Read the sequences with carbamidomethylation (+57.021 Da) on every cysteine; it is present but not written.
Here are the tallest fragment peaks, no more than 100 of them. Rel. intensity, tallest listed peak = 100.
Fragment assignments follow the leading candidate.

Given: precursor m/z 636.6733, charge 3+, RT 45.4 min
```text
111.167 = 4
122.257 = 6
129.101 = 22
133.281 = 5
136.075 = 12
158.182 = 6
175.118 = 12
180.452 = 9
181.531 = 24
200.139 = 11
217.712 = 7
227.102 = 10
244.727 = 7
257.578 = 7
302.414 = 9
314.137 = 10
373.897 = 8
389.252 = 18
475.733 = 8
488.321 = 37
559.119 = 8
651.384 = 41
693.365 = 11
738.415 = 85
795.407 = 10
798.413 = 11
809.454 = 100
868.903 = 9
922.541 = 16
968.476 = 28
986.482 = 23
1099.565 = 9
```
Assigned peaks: 175.118 is y1, 389.252 is y3, 488.321 is y4, 651.384 is y5, 738.415 is y6, 809.454 is y7, 922.541 is y8, 200.139 is b2, 986.482 is b10, 1099.565 is b11, 693.365 is b7-18, 968.476 is b10-18, 227.102 is PE internal, 314.137 is PES internal, 136.075 is imm(Y)
Top hit: AKSPTPESSTIASYVTLR
Confidence in the match: near certain, 99%
Mods: none
Explained intensity: 73%
Backbone bonds with an ion: 8 of 17
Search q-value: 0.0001
Protein's organism: Homo sapiens
Neutral mass: 1906.998 Da
Residues the ladder does not order: A1-K2, S3-T10, T16-L17

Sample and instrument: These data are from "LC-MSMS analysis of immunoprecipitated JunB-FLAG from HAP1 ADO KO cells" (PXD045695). Source species: Homo sapiens. The proteins were cleaved with trypsin. Recorded with HCD fragmentation (instrument: Orbitrap Eclipse).